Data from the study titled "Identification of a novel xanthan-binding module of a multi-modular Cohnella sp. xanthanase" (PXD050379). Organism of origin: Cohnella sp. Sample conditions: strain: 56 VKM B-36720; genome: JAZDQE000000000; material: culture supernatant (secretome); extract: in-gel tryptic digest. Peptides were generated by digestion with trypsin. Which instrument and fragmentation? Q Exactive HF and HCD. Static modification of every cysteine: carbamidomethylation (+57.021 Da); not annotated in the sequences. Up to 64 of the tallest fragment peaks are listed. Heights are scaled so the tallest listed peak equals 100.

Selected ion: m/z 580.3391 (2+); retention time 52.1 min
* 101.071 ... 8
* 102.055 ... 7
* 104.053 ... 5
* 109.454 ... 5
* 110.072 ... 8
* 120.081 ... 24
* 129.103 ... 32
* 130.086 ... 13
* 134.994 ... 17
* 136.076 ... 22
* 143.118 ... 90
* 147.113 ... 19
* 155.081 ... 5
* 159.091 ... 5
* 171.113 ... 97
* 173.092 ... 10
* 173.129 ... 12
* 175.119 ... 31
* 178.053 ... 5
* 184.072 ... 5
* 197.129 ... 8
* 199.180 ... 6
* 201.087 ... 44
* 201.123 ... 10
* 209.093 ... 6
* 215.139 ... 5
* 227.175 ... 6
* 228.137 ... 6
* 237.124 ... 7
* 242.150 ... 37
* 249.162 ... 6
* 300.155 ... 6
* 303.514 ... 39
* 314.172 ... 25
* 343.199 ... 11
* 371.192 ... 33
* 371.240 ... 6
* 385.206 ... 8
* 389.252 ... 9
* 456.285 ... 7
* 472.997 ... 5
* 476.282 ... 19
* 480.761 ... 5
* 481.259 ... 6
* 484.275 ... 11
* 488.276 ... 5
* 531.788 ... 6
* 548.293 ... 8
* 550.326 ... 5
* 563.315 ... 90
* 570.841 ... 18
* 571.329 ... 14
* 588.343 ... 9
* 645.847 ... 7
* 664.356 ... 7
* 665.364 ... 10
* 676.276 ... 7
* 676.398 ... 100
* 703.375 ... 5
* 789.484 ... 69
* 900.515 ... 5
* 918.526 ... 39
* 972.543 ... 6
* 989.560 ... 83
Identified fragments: none
Sequence: unknown